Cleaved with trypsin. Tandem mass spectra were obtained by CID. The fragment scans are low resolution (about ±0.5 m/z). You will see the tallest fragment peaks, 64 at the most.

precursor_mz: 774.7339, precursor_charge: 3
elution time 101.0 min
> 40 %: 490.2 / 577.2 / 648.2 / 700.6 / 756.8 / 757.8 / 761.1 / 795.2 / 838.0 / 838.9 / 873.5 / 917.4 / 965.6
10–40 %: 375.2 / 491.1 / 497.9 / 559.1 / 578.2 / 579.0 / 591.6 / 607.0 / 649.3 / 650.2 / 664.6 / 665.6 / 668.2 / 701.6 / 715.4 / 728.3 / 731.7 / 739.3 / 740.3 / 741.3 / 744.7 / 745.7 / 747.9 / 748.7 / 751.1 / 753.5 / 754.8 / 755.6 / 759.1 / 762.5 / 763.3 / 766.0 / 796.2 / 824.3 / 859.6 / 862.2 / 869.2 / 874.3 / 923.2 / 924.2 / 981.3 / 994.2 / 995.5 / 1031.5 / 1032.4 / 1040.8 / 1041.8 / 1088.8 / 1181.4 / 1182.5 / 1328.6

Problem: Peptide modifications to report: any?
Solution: Negative.

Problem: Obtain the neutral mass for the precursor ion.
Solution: Neutral mass = 3 × (m/z − 1.00728) = 2321.180 Da.

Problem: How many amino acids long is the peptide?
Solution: 21 residues.

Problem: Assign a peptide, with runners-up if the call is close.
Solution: LELAQLAELEAFAQFASDLDK
Estimated probability: 99%

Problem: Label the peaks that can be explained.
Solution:
375.2  y3
490.2  y4
497.9  y9^2
577.2  y5
578.2  y5 isotope
591.6  b11^2
607.0  y11^2
648.2  y6
649.3  y6 isotope
668.2  b6
700.6  b13^2
728.3  y13^2
739.3  b7
795.2  y7
796.2  y7 isotope
838.0  b15^2
873.5  b16^2
917.4  b17^2
923.2  y8
965.6  b18-H2O^2
981.3  b9
994.2  y9
1031.5  b19^2 or y19-H2O^2
1040.8  y19^2
1088.8  b20^2
1181.4  b11
1328.6  b12